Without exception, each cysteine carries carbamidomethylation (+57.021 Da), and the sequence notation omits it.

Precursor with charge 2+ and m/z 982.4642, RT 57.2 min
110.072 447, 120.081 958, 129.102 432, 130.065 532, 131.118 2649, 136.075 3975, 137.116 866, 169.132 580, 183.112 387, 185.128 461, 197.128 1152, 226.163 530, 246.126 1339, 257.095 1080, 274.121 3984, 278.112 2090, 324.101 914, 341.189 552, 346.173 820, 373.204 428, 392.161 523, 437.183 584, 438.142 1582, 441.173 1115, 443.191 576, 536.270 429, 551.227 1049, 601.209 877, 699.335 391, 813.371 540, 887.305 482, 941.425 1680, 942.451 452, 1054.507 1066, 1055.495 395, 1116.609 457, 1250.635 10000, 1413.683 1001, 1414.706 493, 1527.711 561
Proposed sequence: LCYNYPVIQNYYTSR(+10)
Confidence: high
Intensity explained: 73% | Bonds covered: 11 of 14 | Protein's organism: Homo sapiens | Precursor neutral mass: 1962.914 Da
Matched peaks: 136.075 -> immonium Y, 169.132 -> int. PV-CO, 185.128 -> y1, 197.128 -> int. PV, 246.126 -> a2, 274.121 -> b2, 278.112 -> int. YN, 324.101 -> int. CY, 373.204 -> y3, 437.183 -> b3, 438.142 -> int. CYN, 441.173 -> int. YNY, 536.270 -> y4, 551.227 -> b4, 601.209 -> int. CYNY, 699.335 -> y5, 813.371 -> y6, 941.425 -> y7, 1054.507 -> y8, 1250.635 -> y10, 1413.683 -> y11

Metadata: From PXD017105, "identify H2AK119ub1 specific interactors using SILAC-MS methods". Species of origin: Homo sapiens. Sample details: strain: HEK293T; material: nuclear extract pull-down; extract: mononucleosome pull-down, in-gel digest; bait: H2AK119ub1 mononucleosome and unmodified H2A mononucleosome mixed. The proteins were cleaved with trypsin. Peptides were fragmented with HCD and the spectra were recorded on Q Exactive.